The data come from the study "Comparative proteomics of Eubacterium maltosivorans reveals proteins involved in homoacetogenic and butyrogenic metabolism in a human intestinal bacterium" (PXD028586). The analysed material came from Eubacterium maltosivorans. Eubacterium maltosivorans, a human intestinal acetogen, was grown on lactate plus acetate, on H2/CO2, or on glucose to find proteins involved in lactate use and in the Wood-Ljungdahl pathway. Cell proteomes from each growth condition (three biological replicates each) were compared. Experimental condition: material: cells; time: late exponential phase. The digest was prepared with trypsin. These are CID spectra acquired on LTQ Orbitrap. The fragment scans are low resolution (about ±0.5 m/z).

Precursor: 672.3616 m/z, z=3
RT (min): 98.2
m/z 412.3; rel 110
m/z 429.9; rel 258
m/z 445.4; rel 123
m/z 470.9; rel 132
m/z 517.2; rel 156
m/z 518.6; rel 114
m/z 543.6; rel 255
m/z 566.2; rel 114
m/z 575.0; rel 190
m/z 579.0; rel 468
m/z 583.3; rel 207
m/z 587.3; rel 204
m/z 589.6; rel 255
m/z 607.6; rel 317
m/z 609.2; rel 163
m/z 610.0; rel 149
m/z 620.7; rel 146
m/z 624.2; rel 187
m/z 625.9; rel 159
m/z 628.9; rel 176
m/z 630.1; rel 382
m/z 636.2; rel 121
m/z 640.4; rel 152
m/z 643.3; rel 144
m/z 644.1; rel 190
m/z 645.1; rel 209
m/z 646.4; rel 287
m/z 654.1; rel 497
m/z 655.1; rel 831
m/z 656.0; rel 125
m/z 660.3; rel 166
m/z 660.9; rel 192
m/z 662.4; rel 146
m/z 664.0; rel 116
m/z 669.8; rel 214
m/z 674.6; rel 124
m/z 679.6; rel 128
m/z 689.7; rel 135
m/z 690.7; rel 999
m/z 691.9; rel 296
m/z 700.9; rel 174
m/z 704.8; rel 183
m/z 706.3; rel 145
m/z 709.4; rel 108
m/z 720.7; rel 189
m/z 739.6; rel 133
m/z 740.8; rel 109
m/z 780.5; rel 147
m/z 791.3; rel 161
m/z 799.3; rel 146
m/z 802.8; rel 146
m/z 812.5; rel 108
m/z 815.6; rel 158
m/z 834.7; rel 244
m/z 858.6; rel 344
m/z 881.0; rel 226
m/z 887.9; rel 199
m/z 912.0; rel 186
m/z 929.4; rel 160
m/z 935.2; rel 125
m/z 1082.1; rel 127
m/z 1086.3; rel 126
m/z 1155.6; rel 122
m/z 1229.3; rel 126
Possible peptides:
- TSDQSDLLLIAPASANTIGK - 90%
PTMs: none | Molecular formula: C86H147N23O32 | Monoisotopic mass: 2014.0582 Da | Explained intensity: 9% | Backbone bonds with an ion: 5 of 19 | From protein: Flavoprotein (CPZ25_010125, A0A4P9C860) | Protein's organism: Eubacterium maltosivorans
Annotated peaks: 858.6 (y9), 429.9 (y9^2+), 929.4 (y10), 1155.6 (y12), 799.3 (b16^2+), 935.2 (b19^2+)